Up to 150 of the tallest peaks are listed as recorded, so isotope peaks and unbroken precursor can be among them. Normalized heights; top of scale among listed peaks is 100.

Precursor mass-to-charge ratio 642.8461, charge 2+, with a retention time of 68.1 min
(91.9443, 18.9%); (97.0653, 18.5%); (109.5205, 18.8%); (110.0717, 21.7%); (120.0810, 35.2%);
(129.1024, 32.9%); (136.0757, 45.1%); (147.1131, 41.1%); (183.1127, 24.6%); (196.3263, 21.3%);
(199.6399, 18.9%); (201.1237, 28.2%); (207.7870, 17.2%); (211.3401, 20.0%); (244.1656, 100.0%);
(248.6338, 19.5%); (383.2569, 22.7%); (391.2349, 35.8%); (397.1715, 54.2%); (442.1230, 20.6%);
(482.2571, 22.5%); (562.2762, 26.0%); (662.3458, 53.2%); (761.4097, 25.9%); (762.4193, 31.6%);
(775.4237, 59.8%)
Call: [-17.0265]-QVADLIEAAFPK
Conf.: 0.99
PTMs: cyclisation to pyroglutamate on the N-terminus
Theoretical neutral mass: 1283.6762 Da
Explained intensity: 52%
Bonds covered: 6 of 11
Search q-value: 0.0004
Taxon: Anaerostipes caccae
Observed mass: 1283.678 Da
Residues the ladder does not order: Q1-D4, E7-A9
Fragment ions:
mz,ion
120.0810,imm F
129.1024,y(1)-H2O
147.1131,y(1)
183.1127,a(2)
244.1656,y(2)
391.2349,y(3)
397.1715,b(4)
662.3458,y(6)
775.4237,y(7)

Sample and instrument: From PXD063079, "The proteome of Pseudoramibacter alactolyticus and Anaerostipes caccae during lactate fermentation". Organisms in this study: Anaerostipes caccae and Pseudoramibacter alactolyticus. Sample conditions: material: cells; time: mid-exponential phase. The digestion used trypsin. How were the spectra acquired? On Q Exactive, using HCD.